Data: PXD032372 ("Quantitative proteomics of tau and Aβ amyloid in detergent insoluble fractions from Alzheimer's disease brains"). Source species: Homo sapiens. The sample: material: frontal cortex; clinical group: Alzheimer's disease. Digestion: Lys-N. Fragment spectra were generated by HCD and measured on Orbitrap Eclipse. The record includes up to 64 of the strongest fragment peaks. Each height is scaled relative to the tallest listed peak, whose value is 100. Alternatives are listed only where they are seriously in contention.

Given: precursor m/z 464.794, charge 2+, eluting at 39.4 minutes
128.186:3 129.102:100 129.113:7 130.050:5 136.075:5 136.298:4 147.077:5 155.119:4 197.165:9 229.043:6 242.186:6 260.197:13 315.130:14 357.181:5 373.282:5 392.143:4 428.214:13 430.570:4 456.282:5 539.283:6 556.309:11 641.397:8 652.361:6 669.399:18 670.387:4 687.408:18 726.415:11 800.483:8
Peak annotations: 669.399: b6 | 687.408: y6 | 315.130: int. ANE | 428.214: int. IANE | 260.197: y2 | 556.309: b5 | 800.483: y7 | 641.397: a6 | 242.186: b2 | 652.361: b6-17 | 539.283: b5-17 | 456.282: prec-17^2 | 373.282: y3 | 670.387: y6-17
Proposed peptide: KIANELKL
Estimated probability: 0.98
Elemental formula: C42H77N11O12
Theoretical neutral mass: 927.5753 Da
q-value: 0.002
Neutral mass: 927.573 Da
Order not shown by the fragments: A3-E5, K7-L8